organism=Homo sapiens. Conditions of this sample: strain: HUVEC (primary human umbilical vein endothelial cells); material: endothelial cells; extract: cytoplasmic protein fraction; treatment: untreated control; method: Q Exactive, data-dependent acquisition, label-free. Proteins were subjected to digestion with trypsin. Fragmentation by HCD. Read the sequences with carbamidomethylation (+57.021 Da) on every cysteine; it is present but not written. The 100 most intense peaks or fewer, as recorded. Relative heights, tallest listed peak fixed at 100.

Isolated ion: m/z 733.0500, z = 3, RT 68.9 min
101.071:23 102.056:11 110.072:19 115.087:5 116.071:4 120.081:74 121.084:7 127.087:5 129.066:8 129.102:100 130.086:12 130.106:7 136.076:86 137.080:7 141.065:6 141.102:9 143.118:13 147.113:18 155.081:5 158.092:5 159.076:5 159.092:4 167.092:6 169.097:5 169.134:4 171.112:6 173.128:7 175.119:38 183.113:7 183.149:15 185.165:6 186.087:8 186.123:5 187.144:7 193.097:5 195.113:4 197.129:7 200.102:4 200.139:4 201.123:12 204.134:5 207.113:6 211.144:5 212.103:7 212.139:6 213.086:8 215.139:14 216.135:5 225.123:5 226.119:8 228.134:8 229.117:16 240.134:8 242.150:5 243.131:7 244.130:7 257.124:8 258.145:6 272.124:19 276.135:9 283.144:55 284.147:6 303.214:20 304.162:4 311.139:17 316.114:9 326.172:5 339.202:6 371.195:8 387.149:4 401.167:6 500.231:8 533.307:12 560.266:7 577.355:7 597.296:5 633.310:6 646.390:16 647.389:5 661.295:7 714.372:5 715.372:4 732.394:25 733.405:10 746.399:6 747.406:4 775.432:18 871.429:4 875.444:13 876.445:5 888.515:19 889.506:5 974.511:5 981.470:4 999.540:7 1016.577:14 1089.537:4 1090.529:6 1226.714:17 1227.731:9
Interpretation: FYAGQM(+15.99)KEPIQLEITEKR (99%)
PTMs: oxidation on M6 | Precursor mass error: +1.5 ppm | Share of listed intensity explained: 42% | From protein: Caspase recruitment domain-containing protein 8 (CARD8, Q9Y2G2) | Organism: Homo sapiens | Measured neutral mass: 2196.128 Da | Residues the ladder does not order: F1-Y2, A3-E8, P9-I10, T15-E16
Fragment matches: 101.071 imm(Q), 102.056 imm(E), 120.081 imm(F), 121.084 imm(F) iso1, 136.076 imm(Y), 137.080 imm(Y) iso1, 158.092 y1-17, 175.119 y1, 257.124 internal-AGQ, 283.144 a2, 284.147 a2 iso1, 303.214 y2, 311.139 b2, 339.202 internal-PIQ, 371.195 internal-QLE, 533.307 y4, 646.390 y5, 647.389 y5 iso1, 775.432 y6, 888.515 y7, 999.540 y8-17, 1016.577 y8, 1226.714 y10